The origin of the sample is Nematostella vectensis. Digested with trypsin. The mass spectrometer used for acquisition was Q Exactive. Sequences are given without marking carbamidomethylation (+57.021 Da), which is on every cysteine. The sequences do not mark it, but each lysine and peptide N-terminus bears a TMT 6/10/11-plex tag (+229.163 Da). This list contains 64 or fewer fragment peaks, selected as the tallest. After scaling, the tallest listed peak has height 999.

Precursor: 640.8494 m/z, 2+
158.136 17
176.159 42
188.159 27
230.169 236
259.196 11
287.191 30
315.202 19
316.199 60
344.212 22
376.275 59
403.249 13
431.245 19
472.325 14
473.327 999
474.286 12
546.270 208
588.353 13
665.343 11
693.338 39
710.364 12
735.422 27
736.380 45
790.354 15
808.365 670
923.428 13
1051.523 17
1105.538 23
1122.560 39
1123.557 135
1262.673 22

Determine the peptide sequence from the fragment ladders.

The uncharged mass of the precursor at m/z 640.8494 (2+) is 1279.684 Da.

y ions read from the C-terminal end; the starting point is water plus a proton (19.018):
y1 376.275: +357.257 = K(+229.16)
y2 473.327: +97.052 = P
y3 588.353: +115.026 = D
y4 735.422: +147.069 = F
MH+ - last y ion: 545.27 = a gap, not read here

b series, read from the N-terminus, beginning at a proton (1.007):
b1 287.191: +286.184 = G with the terminal +229.16
b2 344.212: +57.021 = G
b3 431.245: +87.033 = S
b4 546.270: +115.025 = D
b5 693.338: +147.068 = F
b6 808.365: +115.027 = D
Going from the last b ion to the whole peptide (MH+ minus water): 454.32 = maybe K(+229.16) + P; order not shown

Answer: the peptide is GGSDFDPK, with calculated mass 1279.681 Da.

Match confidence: 0.99
Labelled peaks: 473.327 [y2]; 808.365 [b6]; 230.169 [intact tag]; 546.270 [b4]; 376.275 [y1]; 693.338 [b5]; 287.191 [b1]; 735.422 [y4]; 344.212 [b2]; 431.245 [b3]; 790.354 [b6-H2O]; 403.249 [a3]; 588.353 [y3]; 259.196 [a1]; 665.343 [a5]